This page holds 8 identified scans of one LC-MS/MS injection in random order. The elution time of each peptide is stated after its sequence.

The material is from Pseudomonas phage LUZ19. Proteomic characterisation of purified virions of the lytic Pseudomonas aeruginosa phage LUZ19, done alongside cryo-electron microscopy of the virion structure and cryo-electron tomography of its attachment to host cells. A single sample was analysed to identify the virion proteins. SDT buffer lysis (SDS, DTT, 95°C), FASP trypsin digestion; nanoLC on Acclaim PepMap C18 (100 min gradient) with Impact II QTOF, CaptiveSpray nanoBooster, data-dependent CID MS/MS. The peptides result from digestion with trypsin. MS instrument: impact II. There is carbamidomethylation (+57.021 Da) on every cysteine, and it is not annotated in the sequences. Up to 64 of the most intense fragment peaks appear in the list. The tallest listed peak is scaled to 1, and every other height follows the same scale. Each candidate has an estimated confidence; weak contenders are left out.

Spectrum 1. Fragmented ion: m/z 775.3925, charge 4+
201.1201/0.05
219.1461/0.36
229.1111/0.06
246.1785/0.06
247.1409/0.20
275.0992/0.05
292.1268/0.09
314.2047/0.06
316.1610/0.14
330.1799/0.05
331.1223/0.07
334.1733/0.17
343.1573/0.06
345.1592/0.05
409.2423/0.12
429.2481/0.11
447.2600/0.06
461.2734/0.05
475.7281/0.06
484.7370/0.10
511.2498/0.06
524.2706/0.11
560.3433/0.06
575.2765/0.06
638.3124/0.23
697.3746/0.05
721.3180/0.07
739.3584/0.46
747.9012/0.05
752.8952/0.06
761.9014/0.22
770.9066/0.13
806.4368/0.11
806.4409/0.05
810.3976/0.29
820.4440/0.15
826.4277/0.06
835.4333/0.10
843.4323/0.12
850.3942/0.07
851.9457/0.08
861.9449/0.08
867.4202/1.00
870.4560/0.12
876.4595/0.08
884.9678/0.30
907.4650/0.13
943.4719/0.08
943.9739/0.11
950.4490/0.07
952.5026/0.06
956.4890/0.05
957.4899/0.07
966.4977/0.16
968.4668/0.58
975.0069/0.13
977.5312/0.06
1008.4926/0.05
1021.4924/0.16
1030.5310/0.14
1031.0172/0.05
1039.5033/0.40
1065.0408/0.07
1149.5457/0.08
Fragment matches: y(2) = 246.1785; y(3) = 409.2423; y(4) = 524.2706; y(5) = 638.3124; y(6) = 739.3584; y(7) = 810.3976; y(8) = 867.4202; y(9) = 968.4668; y(9)^2 = 484.7370; y(10) = 1039.5033; b(2) = 247.1409; b(3) = 334.1733; b(4) = 447.2600; b(5) = 560.3433; b(13)^2 = 770.9066; b(14)^2 = 820.4440; b(15)^2 = 884.9678; b(16)^2 = 966.4977; b(17)^2 = 1030.5310; y(8)-NH3 = 850.3942; y(9)-H2O = 950.4490; y(9)-H2O^2 = 475.7281; y(10)-H2O = 1021.4924; y(10)-H2O^2 = 511.2498; y(11)-H2O = 1149.5457; y(11)-H2O^2 = 575.2765; b(3)-H2O = 316.1610; b(4)-H2O = 429.2481; b(13)-H2O^2 = 761.9014; b(15)-NH3^2 = 876.4595; b(16)-H2O^2 = 957.4899; a(2) = 219.1461; int(YQ) = 292.1268; int(SLL) = 314.2047; int(TND) = 331.1223; int(MNV) = 345.1592; int(FSLL) = 461.2734
Peptide matches:
* VFSLLLEHDKLMNVEYQATGATNDYVK, almost certain, 99%
Eluted at 69.0 min

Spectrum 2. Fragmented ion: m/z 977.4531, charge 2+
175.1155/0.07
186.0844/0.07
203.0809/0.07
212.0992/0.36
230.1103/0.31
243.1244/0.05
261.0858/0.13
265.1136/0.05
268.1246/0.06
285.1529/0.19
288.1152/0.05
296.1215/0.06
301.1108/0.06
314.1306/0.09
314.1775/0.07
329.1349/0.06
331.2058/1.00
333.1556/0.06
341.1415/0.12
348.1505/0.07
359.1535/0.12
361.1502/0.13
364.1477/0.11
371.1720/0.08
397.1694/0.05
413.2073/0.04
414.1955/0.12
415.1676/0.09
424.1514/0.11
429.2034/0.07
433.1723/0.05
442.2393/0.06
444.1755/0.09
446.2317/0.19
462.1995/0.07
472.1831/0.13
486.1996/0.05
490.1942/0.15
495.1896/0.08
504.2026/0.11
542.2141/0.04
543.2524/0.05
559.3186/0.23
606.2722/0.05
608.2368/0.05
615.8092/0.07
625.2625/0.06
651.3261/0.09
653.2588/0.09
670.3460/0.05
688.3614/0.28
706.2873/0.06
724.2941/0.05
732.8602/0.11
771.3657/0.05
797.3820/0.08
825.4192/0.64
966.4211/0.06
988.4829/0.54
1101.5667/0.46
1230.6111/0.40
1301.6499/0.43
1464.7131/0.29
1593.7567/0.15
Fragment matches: y(1) = 175.1155; y(3) = 331.2058; y(4) = 446.2317; y(5) = 559.3186; y(6) = 688.3614; y(7) = 825.4192; y(8) = 988.4829; y(9) = 1101.5667; y(10) = 1230.6111; y(10)^2 = 615.8092; y(11) = 1301.6499; y(11)^2 = 651.3261; y(12) = 1464.7131; y(12)^2 = 732.8602; y(13) = 1593.7567; y(13)^2 = 797.3820; b(3) = 230.1103; b(4) = 361.1502; b(5) = 490.1942; b(6) = 653.2588; b(7) = 724.2941; b(9) = 966.4211; y(3)-NH3 = 314.1775; y(4)-NH3 = 429.2034; y(6)-H2O = 670.3460; b(3)-H2O = 212.0992; b(5)-H2O = 472.1831; b(7)-H2O = 706.2873; a(4) = 333.1556; a(5) = 462.1995; a(6) = 625.2625; int(EYA) = 364.1477; int(MEY) = 424.1514; int(TAME) = 433.1723; int(AMEY) = 495.1896; int(ELYH) = 543.2524
Peptide matches:
* GTAMEYAELYHEIDGVR, almost certain, 99%
Eluted at 60.4 min

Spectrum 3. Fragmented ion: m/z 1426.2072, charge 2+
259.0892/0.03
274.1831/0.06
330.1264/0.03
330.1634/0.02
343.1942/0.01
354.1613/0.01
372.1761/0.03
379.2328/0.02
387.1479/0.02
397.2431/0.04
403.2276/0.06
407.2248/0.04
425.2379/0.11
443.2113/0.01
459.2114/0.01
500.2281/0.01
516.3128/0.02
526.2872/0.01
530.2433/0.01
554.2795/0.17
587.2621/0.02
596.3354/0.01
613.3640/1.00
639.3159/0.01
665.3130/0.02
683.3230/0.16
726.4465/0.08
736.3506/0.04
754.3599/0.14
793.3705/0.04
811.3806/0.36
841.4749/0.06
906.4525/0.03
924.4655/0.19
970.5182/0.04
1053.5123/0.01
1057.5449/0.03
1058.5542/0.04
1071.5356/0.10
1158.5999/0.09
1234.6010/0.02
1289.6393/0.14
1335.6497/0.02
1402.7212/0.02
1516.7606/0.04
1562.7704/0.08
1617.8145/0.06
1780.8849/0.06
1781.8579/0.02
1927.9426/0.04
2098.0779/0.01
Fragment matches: y(2) = 274.1831; y(3) = 403.2276; y(4) = 516.3128; y(5) = 613.3640; y(6) = 726.4465; y(7) = 841.4749; y(8) = 970.5182; y(9) = 1057.5449; y(10) = 1158.5999; y(11) = 1289.6393; y(12) = 1402.7212; y(13) = 1516.7606; y(14) = 1617.8145; y(15) = 1780.8849; y(16) = 1927.9426; b(4) = 425.2379; b(5) = 554.2795; b(6) = 683.3230; b(7) = 754.3599; b(8) = 811.3806; b(9) = 924.4655; b(10) = 1071.5356; b(11) = 1234.6010; b(12) = 1335.6497; b(14) = 1562.7704; y(5)-NH3 = 596.3354; b(4)-H2O = 407.2248; b(6)-H2O = 665.3130; b(7)-H2O = 736.3506; b(8)-H2O = 793.3705; b(9)-H2O = 906.4525; b(10)-H2O = 1053.5123; a(4) = 397.2431; a(5) = 526.2872; int(EEA) = 330.1264; int(SLE) = 330.1634; int(LEE) = 372.1761; int(EEAG) = 387.1479; int(LEEA) = 443.2113
Peptide matches:
* [-17.0265]-QLSLEEAGLFYTNIMTSEDIPLEVR, almost certain, 99%
Eluted at 94.5 min

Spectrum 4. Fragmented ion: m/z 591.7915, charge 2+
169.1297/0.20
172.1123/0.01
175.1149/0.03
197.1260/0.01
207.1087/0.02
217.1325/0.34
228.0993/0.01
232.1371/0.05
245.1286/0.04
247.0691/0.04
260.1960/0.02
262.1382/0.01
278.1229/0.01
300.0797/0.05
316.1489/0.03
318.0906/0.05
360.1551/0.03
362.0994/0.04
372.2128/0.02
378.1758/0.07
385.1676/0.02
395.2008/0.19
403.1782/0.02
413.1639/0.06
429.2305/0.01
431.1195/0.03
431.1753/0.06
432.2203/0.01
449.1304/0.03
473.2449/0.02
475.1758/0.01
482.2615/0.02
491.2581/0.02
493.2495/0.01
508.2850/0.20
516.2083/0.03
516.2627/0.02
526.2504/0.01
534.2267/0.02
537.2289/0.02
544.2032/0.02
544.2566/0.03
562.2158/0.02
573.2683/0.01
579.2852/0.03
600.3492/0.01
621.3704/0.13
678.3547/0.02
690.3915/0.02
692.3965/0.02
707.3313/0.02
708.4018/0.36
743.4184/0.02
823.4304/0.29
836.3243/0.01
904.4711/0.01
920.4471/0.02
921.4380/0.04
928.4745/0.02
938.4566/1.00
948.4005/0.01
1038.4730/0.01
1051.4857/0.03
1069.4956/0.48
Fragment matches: y(2) = 232.1371; y(3) = 395.2008; y(4) = 508.2850; y(5) = 621.3704; y(6) = 708.4018; y(7) = 823.4304; y(8) = 938.4566; y(9) = 1069.4956; b(2) = 245.1286; b(3) = 360.1551; b(5) = 562.2158; y(3)-NH3 = 378.1758; y(4)-NH3 = 491.2581; y(6)-H2O = 690.3915; y(8)-H2O = 920.4471; y(8)-NH3 = 921.4380; y(9)-H2O = 1051.4857; y(9)-H2O^2 = 526.2504; b(5)-H2O = 544.2032; int(DDS-H2O) = 300.0797; int(DSL) = 316.1489; int(DDS) = 318.0906; int(MDD) = 362.0994; int(DSLL) = 429.2305; int(DDSL) = 431.1753; int(MDDS) = 449.1304
Peptide matches:
* IMDDSLLYGR, almost certain, 99%
Eluted at 54.5 min

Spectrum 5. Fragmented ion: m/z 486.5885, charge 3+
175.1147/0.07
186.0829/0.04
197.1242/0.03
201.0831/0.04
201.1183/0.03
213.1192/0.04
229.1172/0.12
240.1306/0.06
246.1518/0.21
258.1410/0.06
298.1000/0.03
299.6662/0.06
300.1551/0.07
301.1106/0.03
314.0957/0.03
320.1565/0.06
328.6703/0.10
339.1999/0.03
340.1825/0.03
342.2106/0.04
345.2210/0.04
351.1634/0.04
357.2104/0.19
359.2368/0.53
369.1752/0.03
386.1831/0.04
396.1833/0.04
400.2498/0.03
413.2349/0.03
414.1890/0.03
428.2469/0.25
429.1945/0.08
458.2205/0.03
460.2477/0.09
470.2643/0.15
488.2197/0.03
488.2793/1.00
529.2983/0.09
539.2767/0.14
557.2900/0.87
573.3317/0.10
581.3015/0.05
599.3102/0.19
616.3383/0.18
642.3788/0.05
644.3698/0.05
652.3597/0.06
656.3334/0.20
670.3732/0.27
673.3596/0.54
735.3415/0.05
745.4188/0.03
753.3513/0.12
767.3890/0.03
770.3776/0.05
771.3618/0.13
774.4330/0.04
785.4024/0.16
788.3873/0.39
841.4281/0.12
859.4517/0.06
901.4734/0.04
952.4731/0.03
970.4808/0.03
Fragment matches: y(1) = 175.1147; y(2) = 246.1518; y(3) = 359.2368; y(4) = 488.2793; y(5) = 616.3383; y(6) = 673.3596; y(7) = 788.3873; y(8) = 901.4734; b(2) = 258.1410; b(3) = 357.2104; b(4) = 428.2469; b(5) = 557.2900; b(6) = 670.3732; b(7) = 785.4024; b(9) = 970.4808; y(3)-NH3 = 342.2106; y(4)-H2O = 470.2643; y(5)-NH3 = 599.3102; y(5)-H2O^2 = 299.6662; y(5)-NH3^2 = 300.1551; y(6)-NH3 = 656.3334; y(6)-NH3^2 = 328.6703; y(7)-H2O = 770.3776; y(7)-NH3 = 771.3618; y(7)-NH3^2 = 386.1831; b(2)-H2O = 240.1306; b(3)-H2O = 339.1999; b(3)-NH3 = 340.1825; b(5)-H2O = 539.2767; b(6)-H2O = 652.3597; b(7)-H2O = 767.3890; b(9)-H2O = 952.4731; a(5) = 529.2983; a(6) = 642.3788; int(EV) = 229.1172; int(DGQ) = 301.1106; int(VAEL) = 413.2349; int(EVAE) = 429.1945
Peptide matches:
* KEVAELDGQELAR, almost certain, 99%
Eluted at 39.7 min

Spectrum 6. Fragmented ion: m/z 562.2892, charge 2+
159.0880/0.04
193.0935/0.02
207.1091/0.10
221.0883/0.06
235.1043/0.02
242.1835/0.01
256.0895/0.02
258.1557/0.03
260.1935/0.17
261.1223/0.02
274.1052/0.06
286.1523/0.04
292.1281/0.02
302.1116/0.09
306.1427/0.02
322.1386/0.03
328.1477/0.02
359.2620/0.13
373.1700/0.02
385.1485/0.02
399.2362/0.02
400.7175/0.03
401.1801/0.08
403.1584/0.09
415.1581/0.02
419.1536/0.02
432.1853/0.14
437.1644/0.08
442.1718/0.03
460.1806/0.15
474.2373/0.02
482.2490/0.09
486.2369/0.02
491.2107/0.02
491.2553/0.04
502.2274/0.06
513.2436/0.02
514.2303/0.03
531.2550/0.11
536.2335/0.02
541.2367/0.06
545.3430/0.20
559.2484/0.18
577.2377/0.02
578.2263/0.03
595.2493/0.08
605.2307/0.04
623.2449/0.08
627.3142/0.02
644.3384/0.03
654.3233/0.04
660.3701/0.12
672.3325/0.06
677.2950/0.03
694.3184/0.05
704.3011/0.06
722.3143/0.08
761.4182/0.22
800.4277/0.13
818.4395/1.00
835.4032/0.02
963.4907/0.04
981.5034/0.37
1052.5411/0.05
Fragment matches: y(2) = 260.1935; y(3) = 359.2620; y(4) = 545.3430; y(5) = 660.3701; y(6) = 761.4182; y(7) = 818.4395; y(8) = 981.5034; y(8)^2 = 491.2553; y(9) = 1052.5411; b(3) = 306.1427; y(2)-H2O = 242.1835; y(7)-H2O = 800.4277; y(7)-H2O^2 = 400.7175; y(8)-H2O = 963.4907; y(8)-H2O^2 = 482.2490; int(GTD) = 274.1052; int(WV) = 286.1523; int(AYG) = 292.1281; int(DW) = 302.1116; int(YGT) = 322.1386; int(TDW-H2O) = 385.1485; int(WVL) = 399.2362; int(DWV) = 401.1801; int(TDW) = 403.1584; int(YGTD) = 437.1644; int(GTDW) = 460.1806; int(TDWV) = 502.2274
Peptide matches:
* AAYGTDWVLK, almost certain, 99%
Eluted at 54.5 min

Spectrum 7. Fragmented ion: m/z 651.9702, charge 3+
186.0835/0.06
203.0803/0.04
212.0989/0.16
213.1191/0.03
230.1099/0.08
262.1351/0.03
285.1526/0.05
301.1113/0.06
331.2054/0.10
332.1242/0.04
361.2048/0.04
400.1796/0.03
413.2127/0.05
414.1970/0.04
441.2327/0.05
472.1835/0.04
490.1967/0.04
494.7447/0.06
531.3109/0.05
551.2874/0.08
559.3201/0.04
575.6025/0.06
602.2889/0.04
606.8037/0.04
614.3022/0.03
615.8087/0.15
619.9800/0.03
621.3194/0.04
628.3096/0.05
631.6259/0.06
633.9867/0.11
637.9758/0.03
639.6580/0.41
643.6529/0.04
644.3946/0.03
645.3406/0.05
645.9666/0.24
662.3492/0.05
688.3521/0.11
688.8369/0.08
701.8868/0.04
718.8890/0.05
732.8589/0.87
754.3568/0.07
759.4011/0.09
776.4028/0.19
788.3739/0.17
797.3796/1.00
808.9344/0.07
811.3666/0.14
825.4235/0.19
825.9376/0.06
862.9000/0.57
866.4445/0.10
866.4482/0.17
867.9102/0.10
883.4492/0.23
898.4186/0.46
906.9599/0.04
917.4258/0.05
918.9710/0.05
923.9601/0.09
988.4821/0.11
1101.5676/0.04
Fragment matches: y(3) = 331.2054; y(5) = 559.3201; y(7) = 825.4235; y(7)^2 = 413.2127; y(8) = 988.4821; y(8)^2 = 494.7447; y(9) = 1101.5676; y(9)^2 = 551.2874; y(10)^2 = 615.8087; y(12)^2 = 732.8589; y(13)^2 = 797.3796; y(14)^2 = 862.9000; y(14)^3 = 575.6025; y(15)^2 = 898.4186; b(3) = 230.1099; b(5) = 490.1967; y(10)-H2O^2 = 606.8037; y(13)-H2O^2 = 788.3739; b(5)-H2O = 472.1835; prec-H2O^3 = 645.9666; int(AME) = 332.1242
Peptide matches:
* GTAMEYAELYHEIDGVR, almost certain, 99%
Eluted at 60.3 min

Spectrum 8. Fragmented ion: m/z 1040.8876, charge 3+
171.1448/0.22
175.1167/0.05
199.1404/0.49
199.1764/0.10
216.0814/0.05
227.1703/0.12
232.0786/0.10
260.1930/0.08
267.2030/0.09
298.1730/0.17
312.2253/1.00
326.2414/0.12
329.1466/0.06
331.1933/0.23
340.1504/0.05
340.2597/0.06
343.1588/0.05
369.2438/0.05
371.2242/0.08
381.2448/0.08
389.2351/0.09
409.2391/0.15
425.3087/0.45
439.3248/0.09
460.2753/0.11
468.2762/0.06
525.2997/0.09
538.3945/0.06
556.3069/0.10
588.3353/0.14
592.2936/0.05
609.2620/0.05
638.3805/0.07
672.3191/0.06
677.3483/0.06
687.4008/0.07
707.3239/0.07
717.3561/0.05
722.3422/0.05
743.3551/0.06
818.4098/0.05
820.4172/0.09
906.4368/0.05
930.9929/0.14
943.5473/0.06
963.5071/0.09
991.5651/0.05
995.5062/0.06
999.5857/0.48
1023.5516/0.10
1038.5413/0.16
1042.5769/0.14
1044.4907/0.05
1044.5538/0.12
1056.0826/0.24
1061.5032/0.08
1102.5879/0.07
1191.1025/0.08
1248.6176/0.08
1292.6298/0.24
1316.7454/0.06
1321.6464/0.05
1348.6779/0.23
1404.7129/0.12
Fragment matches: y(2) = 260.1930; y(3) = 389.2351; y(4) = 460.2753; y(5) = 588.3353; y(6) = 687.4008; y(12) = 1316.7454; y(16)^2 = 930.9929; y(17)^2 = 995.5062; y(20)^2 = 1191.1025; y(21)^2 = 1248.6176; y(23)^2 = 1348.6779; b(2) = 199.1404; b(3) = 312.2253; b(4) = 425.3087; b(5) = 538.3945; y(3)-H2O = 371.2242; int(VLI) = 326.2414; int(QAE) = 329.1466; int(LII) = 340.2597; int(VLII) = 439.3248
Peptide matches:
* VVLIISDYEVEPFHYTLTNSLVQAELK, almost certain, 99%
Eluted at 78.2 min